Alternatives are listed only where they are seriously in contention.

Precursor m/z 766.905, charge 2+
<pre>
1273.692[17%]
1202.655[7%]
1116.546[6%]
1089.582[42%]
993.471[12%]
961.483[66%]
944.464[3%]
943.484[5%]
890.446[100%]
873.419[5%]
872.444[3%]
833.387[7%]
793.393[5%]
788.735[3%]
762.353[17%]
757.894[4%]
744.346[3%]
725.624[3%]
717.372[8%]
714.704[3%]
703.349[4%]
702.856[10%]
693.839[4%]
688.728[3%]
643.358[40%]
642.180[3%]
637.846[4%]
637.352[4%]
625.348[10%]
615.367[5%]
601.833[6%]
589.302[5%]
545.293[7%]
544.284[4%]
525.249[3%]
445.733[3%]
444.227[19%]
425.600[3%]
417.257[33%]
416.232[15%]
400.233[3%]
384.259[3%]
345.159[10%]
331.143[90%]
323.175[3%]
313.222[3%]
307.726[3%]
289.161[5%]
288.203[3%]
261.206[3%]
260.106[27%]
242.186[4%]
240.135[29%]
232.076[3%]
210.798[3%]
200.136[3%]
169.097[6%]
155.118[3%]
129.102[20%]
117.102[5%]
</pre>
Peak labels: 129.10 = y(1)-H2O | 169.10 = AP internal | 200.14 = KA internal | 232.08 = C(cam)A internal | 242.19 = IK internal | 260.11 = b(2) | 313.22 = AIK internal | 331.14 = b(3) | 345.16 = C(cam)AI internal | 384.26 = AIKA internal | 400.23 = y(3)-NH3 | 416.23 = a(4) | 417.26 = y(3) | 444.23 = b(4) | 545.29 = y(10)^2+ | 589.30 = y(5) | 601.83 = y(11)^2+ | 615.37 = a(6) | 625.35 = b(6)-H2O | 637.35 = y(12)^2+ | 637.85 = y(12)^2+ isotope | 643.36 = b(6) | 717.37 = y(13)^2+ | 757.89 = p-H2O^2+ | 793.39 = y(7) | 872.44 = y(8)-H2O | 873.42 = y(8)-NH3 | 890.45 = y(8) | 944.46 = y(9)-NH3 | 961.48 = y(9) | 1089.58 = y(10) | 1116.55 = b(11) | 1202.66 = y(11) | 1273.69 = y(12)
Ranking:
* VC(cam)AIKAPGFGDNRK (99%)
Modifications: carbamidomethylation on C2
Chemical formula: C66H109N21O19S
Theoretical neutral mass: 1531.7929 Da
Order not shown by the fragments: G8-F9, G10-D11, N12-K14

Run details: Taxon: Brassica oleracea var. botrytis. Acquired on Q Exactive.